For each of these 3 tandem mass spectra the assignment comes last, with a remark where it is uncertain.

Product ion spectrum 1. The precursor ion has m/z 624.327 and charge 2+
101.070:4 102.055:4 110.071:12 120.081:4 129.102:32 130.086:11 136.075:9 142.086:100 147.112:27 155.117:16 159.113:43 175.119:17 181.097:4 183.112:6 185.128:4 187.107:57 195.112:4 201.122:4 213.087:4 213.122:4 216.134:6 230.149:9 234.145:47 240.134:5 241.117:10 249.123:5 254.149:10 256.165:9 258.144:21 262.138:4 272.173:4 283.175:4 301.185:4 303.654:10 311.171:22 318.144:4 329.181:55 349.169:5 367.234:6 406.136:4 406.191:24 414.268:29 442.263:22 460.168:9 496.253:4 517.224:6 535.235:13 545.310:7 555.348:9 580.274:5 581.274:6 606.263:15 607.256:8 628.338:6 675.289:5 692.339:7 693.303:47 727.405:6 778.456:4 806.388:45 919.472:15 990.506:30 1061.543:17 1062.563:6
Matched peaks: 329.181 [b3], 693.303 [y7], 234.145 [y2], 806.388 [y8], 159.113 [a1], 129.102 [y1-H2O], 990.506 [y10], 414.268 [a4], 147.112 [y1], 406.191 [y4], 442.263 [b4], 311.171 [b3-H2O], 258.144 [b2], 1061.543 [y11], 919.472 [y9], 606.263 [y6], 535.235 [y5], 130.086 [y1-NH3], 241.117 [b2-NH3], 230.149 [a2], 555.348 [b5], 256.165 [int. AAI], 216.134 [y2-H2O], 183.112 [int. IS-H2O], 517.224 [y5-H2O], 240.134 [b2-H2O], 675.289 [y7-H2O], 349.169 [y3], 201.122 [int. IS], 185.128 [int. AI], 102.055 [imm(E)], 301.185 [a3]
Hits:
1. K(cm)AAIISAEGDSK	75%
2. something else	25%

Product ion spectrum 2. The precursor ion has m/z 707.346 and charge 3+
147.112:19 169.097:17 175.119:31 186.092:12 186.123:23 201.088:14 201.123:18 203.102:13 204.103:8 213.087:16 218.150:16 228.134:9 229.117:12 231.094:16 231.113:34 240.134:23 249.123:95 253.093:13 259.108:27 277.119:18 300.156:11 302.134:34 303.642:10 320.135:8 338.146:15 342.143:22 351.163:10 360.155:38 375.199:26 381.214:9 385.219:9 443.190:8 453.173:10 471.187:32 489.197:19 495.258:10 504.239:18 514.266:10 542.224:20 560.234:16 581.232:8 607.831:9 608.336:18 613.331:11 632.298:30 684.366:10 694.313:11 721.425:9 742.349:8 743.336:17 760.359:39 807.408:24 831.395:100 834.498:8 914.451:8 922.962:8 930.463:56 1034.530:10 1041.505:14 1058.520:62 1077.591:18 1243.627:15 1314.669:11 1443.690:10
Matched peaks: 831.395 [y7], 249.123 [a2], 1058.520 [y9], 930.463 [y8], 760.359 [y6], 360.155 [b3-H2O], 302.134 [int. TEA], 175.119 [y1], 632.298 [y5], 259.108 [b2-H2O], 375.199 [y3], 807.408 [y14++], 489.197 [b4-H2O], 277.119 [b2], 201.123 [int. VE-CO], 504.239 [y4], 743.336 [y6-NH3], 560.234 [b5-H2O], 1243.627 [y10], 201.088 [int. EA], 1041.505 [y9-NH3], 229.117 [int. VE], 300.156 [int. EAV], 1314.669 [y11], 385.219 [int. AK(cam)Q], 228.134 [int. QV], 742.349 [y6-H2O]
Hits:
1. EFTEAVEAK(cam)QVAQQEAER	90%
Explained intensity: 60%; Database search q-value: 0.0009; Order not fixed by the main ion series: E1-F2, T3-E4, A5-E7, A16-E17

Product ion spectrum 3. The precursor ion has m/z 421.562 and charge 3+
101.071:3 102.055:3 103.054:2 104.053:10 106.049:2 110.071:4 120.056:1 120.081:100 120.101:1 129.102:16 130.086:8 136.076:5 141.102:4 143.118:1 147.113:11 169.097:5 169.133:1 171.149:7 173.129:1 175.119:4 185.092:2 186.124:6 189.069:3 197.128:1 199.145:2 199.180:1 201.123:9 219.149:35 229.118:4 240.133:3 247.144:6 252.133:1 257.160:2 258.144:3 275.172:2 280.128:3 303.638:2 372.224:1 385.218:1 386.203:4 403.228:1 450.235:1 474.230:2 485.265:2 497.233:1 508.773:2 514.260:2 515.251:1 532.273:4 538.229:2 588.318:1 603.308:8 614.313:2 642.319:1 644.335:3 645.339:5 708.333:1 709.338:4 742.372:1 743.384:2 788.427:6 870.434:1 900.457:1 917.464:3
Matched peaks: 120.081 [imm(F)], 219.149 [a2], 129.102 [y1-H2O], 147.113 [y1], 201.123 [int. VE-CO], 130.086 [y1-NH3], 603.308 [y5], 171.149 [int. VV-CO], 788.427 [y6], 247.144 [b2], 386.203 [y3-NH3], 229.118 [int. VE], 532.273 [y4], 917.464 [y7], 258.144 [y2-NH3], 101.071 [imm(Q)], 102.055 [imm(E)], 514.260 [y4-H2O], 257.160 [y2-H2O], 508.773 [y8++], 199.145 [int. VV], 275.172 [y2], 385.218 [y3-H2O], 450.235 [y7-H2O++], 515.251 [y4-NH3], 403.228 [y3], 900.457 [y7-NH3]
Hits:
1. FVVEK(cam)AEQQK	90%
Explained intensity: 72%; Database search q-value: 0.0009; Order not fixed by the main ion series: F1-V2

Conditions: Species listed for the study: Caenorhabditis elegans and Homo sapiens. Digestion was done with trypsin. Fragmentation: HCD; instrument: Q Exactive HF.